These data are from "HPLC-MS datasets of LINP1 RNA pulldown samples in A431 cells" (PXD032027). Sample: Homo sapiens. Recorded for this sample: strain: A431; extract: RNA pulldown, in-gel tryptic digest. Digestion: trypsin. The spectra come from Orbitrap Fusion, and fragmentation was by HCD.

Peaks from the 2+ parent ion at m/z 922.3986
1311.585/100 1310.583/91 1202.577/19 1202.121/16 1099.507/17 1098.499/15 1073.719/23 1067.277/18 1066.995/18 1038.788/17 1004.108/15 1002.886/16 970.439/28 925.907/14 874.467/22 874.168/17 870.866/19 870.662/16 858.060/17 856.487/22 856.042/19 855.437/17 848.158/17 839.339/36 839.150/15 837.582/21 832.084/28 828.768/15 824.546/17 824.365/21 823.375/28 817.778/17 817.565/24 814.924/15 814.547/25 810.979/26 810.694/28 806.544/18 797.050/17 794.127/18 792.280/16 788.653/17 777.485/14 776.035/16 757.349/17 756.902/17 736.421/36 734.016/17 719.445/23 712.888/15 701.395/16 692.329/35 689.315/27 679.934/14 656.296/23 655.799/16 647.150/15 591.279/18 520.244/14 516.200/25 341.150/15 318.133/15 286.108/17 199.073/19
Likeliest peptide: ESSETPDQFMTADETR (prob. 90%)
Molecular formula: C74H114N20O33S
Precursor error: +13.5 ppm
Share of listed intensity explained: 34%
Protein's organism: Homo sapiens
Observed mass: 1842.783 Da
Peak identities:
| m/z | ion |
|---|---|
| 199.07 | b2-H2O |
| 286.11 | b3-H2O |
| 318.13 | internal-SET |
| 341.15 | internal-PDQ |
| 516.20 | b5-H2O |
| 520.24 | y4 |
| 591.28 | y5 |
| 655.80 | y11++ |
| 656.30 | y11++ 13C |
| 692.33 | y6 |
| 823.38 | y7 |
| 970.44 | y8 |
| 1098.50 | y9 |
| 1099.51 | y9 13C |
| 1310.58 | y11 |
| 1311.59 | y11 13C |